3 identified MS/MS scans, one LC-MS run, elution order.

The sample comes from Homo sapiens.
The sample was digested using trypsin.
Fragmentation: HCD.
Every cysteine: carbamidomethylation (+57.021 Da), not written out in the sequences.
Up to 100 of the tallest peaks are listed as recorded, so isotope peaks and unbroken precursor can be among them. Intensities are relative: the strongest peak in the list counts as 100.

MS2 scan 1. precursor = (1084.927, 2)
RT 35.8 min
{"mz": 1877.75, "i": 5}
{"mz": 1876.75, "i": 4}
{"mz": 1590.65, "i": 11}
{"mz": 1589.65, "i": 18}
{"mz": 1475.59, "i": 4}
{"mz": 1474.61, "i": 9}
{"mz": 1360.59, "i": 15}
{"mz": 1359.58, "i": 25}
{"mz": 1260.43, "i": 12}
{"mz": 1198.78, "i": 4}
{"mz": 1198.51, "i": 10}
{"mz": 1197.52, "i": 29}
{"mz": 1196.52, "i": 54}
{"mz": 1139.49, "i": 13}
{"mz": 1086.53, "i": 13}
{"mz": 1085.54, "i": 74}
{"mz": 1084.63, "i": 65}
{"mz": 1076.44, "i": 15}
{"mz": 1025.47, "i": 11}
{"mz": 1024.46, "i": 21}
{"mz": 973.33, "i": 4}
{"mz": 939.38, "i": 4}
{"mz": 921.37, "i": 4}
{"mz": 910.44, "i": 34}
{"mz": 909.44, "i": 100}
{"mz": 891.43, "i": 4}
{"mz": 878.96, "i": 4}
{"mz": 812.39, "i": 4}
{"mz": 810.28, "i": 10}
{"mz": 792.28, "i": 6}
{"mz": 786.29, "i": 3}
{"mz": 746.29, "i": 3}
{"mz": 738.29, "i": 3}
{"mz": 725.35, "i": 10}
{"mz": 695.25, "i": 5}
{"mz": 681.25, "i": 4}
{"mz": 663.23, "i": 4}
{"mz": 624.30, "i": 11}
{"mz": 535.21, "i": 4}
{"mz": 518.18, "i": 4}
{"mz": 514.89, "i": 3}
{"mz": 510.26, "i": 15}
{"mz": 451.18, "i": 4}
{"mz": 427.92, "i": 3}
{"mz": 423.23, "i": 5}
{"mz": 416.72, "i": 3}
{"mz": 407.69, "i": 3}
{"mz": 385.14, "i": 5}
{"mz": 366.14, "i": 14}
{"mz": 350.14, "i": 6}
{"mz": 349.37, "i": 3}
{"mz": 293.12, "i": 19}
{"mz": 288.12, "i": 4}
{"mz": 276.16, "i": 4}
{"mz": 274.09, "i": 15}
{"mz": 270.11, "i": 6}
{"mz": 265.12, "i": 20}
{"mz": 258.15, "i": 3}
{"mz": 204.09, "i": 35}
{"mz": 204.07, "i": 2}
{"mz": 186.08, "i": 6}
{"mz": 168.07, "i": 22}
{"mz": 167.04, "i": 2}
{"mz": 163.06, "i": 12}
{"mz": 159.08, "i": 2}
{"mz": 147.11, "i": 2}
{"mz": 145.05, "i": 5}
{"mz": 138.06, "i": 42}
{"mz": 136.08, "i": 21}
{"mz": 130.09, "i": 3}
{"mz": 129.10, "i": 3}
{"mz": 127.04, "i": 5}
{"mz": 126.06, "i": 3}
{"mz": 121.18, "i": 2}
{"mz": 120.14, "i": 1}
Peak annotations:
y1 +K 147.11
y2 +E 276.16
y3 +F 423.23
y4 +S 510.26
y5 +N 624.30
y6 +T 725.35
y7 +S 812.39
y8 +P 909.44
y9 +D 1024.46
y10 +D 1139.49
y11 +G 1196.52
y12 +Y 1359.58
y13 +D 1474.61
y14 +D 1589.65
y17 +GTE 1876.75
b2 +YE 293.12
b3 +G 350.14
b4 +T 451.18
b6 +ED 695.25
b7 +D 810.28
b11 1260.43
y1-H2O 129.10
y1-NH3 130.09
y2-H2O 258.15
y8-H2O 891.43
b7-H2O 792.28
a2 265.12
internal GT 159.08
internal EGT-H2O 270.11
internal EGT 288.12
internal GDDP 385.14
immonium Y 136.08
y8 isotope 910.44
y9 isotope 1025.47
y11 isotope 1197.52
y11 2nd isotope 1198.51
y12 isotope 1360.59
y14 isotope 1590.65
y17 isotope 1877.75
Best candidate: YEGTEDDYGDDPSTNSFEK
Confidence in the match: almost certain
Next best: none close

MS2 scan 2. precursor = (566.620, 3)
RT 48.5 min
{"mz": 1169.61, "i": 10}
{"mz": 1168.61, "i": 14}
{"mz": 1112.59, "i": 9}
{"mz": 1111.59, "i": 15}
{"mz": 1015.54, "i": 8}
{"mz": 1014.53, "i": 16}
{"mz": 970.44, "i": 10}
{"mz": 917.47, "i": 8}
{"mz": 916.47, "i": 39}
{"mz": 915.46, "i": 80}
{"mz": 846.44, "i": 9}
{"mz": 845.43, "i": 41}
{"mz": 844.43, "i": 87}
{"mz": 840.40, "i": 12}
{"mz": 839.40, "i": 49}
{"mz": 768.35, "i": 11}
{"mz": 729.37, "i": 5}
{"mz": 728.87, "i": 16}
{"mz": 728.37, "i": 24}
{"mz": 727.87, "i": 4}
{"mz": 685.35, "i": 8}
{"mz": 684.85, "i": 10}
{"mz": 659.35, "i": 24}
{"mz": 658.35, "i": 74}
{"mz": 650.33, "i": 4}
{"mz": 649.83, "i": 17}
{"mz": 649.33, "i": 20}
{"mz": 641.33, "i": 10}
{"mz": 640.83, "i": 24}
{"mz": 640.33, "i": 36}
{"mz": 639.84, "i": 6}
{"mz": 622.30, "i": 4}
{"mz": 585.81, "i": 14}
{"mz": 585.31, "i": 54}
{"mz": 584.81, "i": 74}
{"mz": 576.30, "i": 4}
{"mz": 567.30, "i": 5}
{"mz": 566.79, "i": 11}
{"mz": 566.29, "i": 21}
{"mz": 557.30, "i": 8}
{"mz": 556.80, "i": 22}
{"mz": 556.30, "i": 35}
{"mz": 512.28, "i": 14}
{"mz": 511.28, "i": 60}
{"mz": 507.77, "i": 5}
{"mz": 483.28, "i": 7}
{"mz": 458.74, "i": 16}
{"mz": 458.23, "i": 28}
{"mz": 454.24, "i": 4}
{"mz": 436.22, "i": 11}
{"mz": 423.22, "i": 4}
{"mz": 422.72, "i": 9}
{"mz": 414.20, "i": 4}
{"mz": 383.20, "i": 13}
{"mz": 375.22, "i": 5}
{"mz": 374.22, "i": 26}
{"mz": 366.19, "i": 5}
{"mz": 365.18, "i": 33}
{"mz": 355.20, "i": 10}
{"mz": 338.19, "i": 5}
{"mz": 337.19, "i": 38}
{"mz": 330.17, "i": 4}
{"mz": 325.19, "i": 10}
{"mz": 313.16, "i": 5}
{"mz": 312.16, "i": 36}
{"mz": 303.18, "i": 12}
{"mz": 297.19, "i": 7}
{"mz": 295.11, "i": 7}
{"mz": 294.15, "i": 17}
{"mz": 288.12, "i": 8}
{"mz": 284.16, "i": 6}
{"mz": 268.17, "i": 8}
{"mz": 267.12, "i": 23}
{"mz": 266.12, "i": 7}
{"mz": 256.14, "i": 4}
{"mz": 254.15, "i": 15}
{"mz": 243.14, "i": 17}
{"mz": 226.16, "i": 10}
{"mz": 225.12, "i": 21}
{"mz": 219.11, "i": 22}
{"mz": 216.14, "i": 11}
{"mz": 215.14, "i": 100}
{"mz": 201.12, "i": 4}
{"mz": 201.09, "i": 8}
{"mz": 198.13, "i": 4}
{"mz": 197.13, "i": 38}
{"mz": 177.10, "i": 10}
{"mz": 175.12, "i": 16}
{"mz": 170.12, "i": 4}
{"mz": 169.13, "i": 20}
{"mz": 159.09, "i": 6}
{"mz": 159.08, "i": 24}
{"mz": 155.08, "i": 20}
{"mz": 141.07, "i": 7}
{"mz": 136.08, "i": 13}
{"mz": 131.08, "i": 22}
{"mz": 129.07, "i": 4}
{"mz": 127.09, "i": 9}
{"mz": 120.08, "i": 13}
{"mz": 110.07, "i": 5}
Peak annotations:
y1 +R 175.12
y2 +Q 303.18
y3 +A 374.22
y4 +H 511.28
y4 2+ 256.14
y5 +F 658.35
y6 +W 844.43
y6 2+ 422.72
y7 +A 915.46
y7 2+ 458.23
y8 +V 1014.53
y8 2+ 507.77
y9 +P 1111.59
y9 2+ 556.30
y10 +G 1168.61
y10 2+ 584.81
y11 2+ +Q(+0.98) 649.33
y12 2+ +A 684.85
y13 2+ +S 728.37
b2 +EL 243.14
b3 +S 330.17
y6-NH3 2+ 414.20
y10-NH3 2+ 576.30
b2-H2O 225.12
b3-H2O 312.16
b4-H2O 383.20
a2 215.14
internal GP-CO 127.09
internal SA-CO 131.08
internal SA-H2O 141.07
internal GP 155.08
internal SA 159.08
internal PV-CO 169.13
internal PV 197.13
internal AQ(+0.98) 201.09
internal LS 201.12
internal GPV 254.15
internal PVA 268.17
internal SAQ(+0.98) 288.12
internal GPVA 325.19
immonium H 110.07
immonium F 120.08
immonium W 159.09
internal PV isotope 198.13
a2 isotope 216.14
b3-H2O isotope 313.16
y3 isotope 375.22
y6 2+ isotope 423.22
y7 2+ isotope 458.74
y4 isotope 512.28
y9 2+ isotope 556.80
y9 2+ 2nd isotope 557.30
y10 2+ isotope 585.31
y10 2+ 2nd isotope 585.81
y11 2+ isotope 649.83
y11 2+ 2nd isotope 650.33
y5 isotope 659.35
y12 2+ isotope 685.35
y13 2+ isotope 728.87
y13 2+ 2nd isotope 729.37
y6 isotope 845.43
y6 2nd isotope 846.44
y7 isotope 916.47
y7 2nd isotope 917.47
y8 isotope 1015.54
y9 isotope 1112.59
y10 isotope 1169.61
Best candidate: ELSAQ(+0.98)GPVAWFHAQR
Confidence in the match: almost certain
Next best: none close

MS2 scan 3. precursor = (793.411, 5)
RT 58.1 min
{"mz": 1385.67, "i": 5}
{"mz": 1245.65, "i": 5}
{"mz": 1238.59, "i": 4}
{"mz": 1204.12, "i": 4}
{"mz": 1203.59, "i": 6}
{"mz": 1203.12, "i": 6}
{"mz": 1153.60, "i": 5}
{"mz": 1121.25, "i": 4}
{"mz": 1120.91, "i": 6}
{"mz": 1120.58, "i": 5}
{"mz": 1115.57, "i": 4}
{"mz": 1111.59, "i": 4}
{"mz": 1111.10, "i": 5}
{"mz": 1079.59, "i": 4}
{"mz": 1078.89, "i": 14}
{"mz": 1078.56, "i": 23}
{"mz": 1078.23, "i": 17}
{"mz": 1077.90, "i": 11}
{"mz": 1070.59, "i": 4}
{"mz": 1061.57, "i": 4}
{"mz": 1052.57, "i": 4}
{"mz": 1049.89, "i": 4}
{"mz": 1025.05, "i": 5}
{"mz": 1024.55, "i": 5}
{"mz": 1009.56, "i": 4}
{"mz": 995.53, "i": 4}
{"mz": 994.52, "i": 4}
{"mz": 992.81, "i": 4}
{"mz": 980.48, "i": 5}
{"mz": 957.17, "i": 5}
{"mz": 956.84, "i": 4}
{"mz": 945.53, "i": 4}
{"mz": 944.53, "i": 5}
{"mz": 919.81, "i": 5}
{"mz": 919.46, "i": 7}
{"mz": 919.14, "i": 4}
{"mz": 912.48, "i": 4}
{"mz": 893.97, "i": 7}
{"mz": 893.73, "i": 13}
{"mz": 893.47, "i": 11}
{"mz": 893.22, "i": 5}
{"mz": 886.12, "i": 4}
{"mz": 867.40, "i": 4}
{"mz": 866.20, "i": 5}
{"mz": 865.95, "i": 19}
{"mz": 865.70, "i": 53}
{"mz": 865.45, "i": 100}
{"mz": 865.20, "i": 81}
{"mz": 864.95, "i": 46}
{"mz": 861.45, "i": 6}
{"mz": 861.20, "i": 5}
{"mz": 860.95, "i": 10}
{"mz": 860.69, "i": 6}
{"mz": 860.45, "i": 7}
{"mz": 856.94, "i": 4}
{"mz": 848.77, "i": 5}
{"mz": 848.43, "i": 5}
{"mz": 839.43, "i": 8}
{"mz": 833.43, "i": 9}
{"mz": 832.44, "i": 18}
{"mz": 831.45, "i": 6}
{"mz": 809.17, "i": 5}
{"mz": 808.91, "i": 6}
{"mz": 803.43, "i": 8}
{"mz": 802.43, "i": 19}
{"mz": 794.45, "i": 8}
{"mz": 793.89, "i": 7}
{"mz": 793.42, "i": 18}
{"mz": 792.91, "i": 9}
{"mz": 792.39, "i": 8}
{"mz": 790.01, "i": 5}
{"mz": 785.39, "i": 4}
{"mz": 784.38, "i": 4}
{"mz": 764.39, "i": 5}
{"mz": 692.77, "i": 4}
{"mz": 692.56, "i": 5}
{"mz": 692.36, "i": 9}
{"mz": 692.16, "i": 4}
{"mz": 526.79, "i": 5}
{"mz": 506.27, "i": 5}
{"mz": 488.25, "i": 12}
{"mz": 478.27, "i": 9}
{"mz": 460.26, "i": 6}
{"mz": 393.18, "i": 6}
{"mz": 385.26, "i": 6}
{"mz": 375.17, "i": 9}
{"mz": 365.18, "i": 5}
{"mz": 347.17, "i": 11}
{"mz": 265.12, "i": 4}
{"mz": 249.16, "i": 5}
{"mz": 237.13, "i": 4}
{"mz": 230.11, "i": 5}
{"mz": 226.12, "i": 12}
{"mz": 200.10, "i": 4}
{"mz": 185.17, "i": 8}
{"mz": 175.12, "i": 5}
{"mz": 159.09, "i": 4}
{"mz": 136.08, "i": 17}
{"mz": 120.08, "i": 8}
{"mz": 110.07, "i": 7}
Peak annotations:
y1 +R 175.12
y6 802.43
y8 +HL 1052.57
y8 2+ 526.79
y17 2+ 1061.57
y18 2+ +V 1111.10
y22 3+ 919.14
y23 3+ +I 956.84
y24 3+ +L 994.52
y26 3+ +SY 1077.90
y27 3+ +Q 1120.58
b3 +AGT 230.11
b4 +Y 393.18
b5 +L 506.27
y6-NH3 785.39
b4-H2O 375.17
b5-H2O 488.25
a4 365.18
a5 478.27
immonium H 110.07
immonium F 120.08
immonium Y 136.08
y6 isotope 803.43
y22 3+ isotope 919.46
y22 3+ 2nd isotope 919.81
y23 3+ isotope 957.17
y26 3+ isotope 1078.23
y26 3+ 2nd isotope 1078.56
y26 3+ 3rd isotope 1078.89
y27 3+ isotope 1120.91
Best candidate: AGTYLPQSYLIHEHMVITDRIENIDHLGFFIYR at M+1
Confidence in the match: highly likely
Next best: none close